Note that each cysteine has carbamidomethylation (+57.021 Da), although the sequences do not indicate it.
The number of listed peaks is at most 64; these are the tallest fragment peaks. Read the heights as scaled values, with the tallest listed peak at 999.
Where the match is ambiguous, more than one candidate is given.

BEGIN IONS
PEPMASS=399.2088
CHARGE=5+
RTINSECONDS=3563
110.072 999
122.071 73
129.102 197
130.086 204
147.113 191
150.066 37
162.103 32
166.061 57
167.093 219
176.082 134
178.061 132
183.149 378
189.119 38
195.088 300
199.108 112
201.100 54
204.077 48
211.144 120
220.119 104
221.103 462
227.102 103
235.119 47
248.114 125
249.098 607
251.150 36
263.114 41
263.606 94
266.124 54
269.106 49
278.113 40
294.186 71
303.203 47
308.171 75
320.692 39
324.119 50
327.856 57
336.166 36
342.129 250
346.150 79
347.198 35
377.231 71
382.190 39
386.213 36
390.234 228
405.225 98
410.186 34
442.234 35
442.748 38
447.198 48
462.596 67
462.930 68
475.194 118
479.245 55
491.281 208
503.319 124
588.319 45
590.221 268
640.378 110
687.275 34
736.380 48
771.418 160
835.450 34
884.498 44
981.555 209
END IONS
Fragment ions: y1 (147.113) | y3 (303.203) | y4 (390.234) | y5 (503.319) | y6 (640.378) | y6++ (320.692) | y7 (771.418) | y7++ (386.213) | y8 (884.498) | y9 (981.555) | y9++ (491.281) | y9+++ (327.856) | y11++ (588.319) | y13+++ (462.596) | b2 (266.124) | y1-H2O (129.102) | y1-NH3 (130.086) | b2-H2O (248.114) | b2-NH3 (249.098) | b3-NH3 (346.150) | b4-NH3 (475.194) | b5-NH3 (590.221) | b6-NH3 (687.275) | int(GH-CO) (167.093) | int(PI-CO) (183.149) | int(GH) (195.088) | int(PE-CO) (199.108) | int(PI) (211.144) | int(PE) (227.102) | int(HP) (235.119) | int(HL) (251.150) | int(MH) (269.106) | int(IGH) (308.171) | int(PED-H2O) (324.119) | int(PED) (342.129) | int(IMH) (382.190) | int(PIGH) (405.225) | int(HPIM) (479.245) | Imm-H (110.072) | y13+++ isotope (462.930)
Hits:
* QHPEDPIGHPIMHLSGVK | confident
Calculated mass: 1991.0047 Da
Bonds covered: 11 of 17
Source protein: Aldehyde oxidase (AOX1, Q06278)
Residues: 574-591
Precursor neutral mass: 1991.008 Da
Order not fixed by the main ion series: Q1-H2, P3-D5, P6-I7, G8-H9, G16-V17

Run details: Organism: Homo sapiens. The sample: method: Q Exactive, LC-MS/MS. Proteins were proteolysed with trypsin. Fragmented by HCD.